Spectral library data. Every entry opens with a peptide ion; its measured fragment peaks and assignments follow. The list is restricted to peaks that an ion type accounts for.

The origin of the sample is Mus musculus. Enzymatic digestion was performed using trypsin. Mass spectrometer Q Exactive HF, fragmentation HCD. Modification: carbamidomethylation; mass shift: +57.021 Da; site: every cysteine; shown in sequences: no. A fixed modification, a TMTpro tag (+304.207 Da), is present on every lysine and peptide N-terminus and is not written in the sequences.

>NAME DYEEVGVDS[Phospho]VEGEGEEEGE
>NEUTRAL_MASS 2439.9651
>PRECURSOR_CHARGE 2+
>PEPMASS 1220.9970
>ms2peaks
[841.3911,100] b(4)+
[241.0821,86] internal EE-H2O
[420.2416,63] b(1)+
[712.3481,57] b(3)+
[316.1140,55] y(3)-H2O+
[187.0716,50] y(2)-H2O+
[259.0927,48] internal EE
[997.4813,46] b(6)+
[940.4596,38] b(5)+
[445.1570,29] y(4)-H2O+
[148.0606,21] y(1)+
[813.3960,21] a(4)+
[583.3052,21] b(2)+
[1096.5500,17] b(7)+
[370.1245,15] internal EEE-H2O
[388.1348,14] internal EEE
[684.3532,12] a(3)+
[574.2004,11] y(5)-H2O+
[912.4645,10] a(5)+
[1280.5983,9] b(9)-H3PO4+
[305.2148,8] intact tag
[231.0980,7] internal EE-CO
[555.3109,7] a(2)+
[1068.5569,7] a(7)+
[334.1250,7] y(3)+
Conf.: 99%